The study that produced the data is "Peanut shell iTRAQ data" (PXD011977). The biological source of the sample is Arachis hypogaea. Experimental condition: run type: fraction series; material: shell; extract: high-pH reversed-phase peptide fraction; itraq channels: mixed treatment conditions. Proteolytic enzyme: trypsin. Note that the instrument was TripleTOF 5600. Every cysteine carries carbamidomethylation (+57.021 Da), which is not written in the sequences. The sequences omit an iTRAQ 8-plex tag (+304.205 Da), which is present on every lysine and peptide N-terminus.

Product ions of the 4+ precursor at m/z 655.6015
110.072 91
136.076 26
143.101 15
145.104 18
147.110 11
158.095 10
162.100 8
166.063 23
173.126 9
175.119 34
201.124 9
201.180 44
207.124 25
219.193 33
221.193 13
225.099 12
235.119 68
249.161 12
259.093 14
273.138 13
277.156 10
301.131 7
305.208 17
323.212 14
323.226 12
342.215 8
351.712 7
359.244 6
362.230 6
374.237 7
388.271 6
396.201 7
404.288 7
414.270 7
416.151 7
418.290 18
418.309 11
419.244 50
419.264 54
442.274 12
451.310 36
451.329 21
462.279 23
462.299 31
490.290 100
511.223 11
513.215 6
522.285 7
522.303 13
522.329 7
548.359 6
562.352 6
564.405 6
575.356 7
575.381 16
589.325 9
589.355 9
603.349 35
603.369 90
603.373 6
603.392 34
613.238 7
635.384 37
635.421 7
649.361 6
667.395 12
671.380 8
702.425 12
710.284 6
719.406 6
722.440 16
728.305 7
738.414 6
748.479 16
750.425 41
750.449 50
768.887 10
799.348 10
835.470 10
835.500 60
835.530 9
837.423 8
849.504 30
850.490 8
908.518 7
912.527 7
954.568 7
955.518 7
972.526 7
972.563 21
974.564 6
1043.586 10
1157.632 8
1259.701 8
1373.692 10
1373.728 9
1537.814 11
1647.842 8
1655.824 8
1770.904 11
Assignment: NALFVPHYN[Deamidated]TNAHSIIYALR
Chance of being right: 0.75
Runners-up: NALFVPHYNTN[Deamidated]AHSIIYALR (prob. 0.20)
Peaks accounted for (best match): imm. H 110.072; imm. Y 136.076; y1-NH3 158.095; y1 175.119; y3-NH3 342.215; y3 359.244; a2 462.299; b2 490.290; y4 522.303; a3 575.381; b3 603.373; y5 635.384; y6 748.479; b4 750.449; y13(2+) 768.887; y7 835.500; y14(2+) 837.423; b5 849.504; y8-H2O 954.568; y8-NH3 955.518; y8 972.563; y9 1043.586; y10 1157.632; y12 1373.728; b12 1647.842; y14-H2O 1655.824; y15 1770.904